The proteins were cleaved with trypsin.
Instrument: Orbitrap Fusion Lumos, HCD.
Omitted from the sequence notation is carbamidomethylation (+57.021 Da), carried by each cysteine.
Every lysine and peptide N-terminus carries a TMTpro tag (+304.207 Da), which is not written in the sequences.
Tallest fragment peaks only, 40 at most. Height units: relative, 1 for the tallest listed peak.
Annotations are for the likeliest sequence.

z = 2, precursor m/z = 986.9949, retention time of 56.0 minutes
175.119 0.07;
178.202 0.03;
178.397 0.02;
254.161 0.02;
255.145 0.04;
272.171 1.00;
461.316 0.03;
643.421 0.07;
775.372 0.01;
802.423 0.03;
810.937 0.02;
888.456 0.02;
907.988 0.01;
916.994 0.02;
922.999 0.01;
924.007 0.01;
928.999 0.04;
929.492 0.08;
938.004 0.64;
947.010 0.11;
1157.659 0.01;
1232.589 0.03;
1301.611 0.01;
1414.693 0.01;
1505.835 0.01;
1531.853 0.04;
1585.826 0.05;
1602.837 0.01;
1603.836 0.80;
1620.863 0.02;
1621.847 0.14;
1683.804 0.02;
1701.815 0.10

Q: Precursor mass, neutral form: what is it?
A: 1971.975 Da, the result of (m/z minus 1.00728) times 2.

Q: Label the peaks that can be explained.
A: {"y1": 175.119, "y2": 272.171, "y7": 775.372, "y8": 888.456, "y12": 1232.589, "b1": 461.316, "b13": 1701.815, "y2-H2O": 254.161, "y2-NH3": 255.145, "y13-H3PO4": 1301.611, "y14-H3PO4": 1414.693, "b3-H3PO4": 643.421, "b9-H3PO4": 1157.659, "b13-H3PO4": 1603.836, "b13-H2O": 1683.804, "b13-H3PO4(2+)": 802.423, "parent-H3PO4(2+)": 938.004}

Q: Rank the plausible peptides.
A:
  RIS(ph)GASELGPFSDPR (prob. 0.98)

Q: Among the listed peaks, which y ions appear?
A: y1, y2, y7, y8 and y12.

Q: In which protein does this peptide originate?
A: Isoform 3 of Runt-related transcription factor 2 (RUNX2, Q13950-3), residues 338 to 352.

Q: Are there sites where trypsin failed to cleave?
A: 1, C-terminal to R1.

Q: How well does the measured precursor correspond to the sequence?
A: The mass error is +0.6 ppm, as the calculated m/z is 986.9943.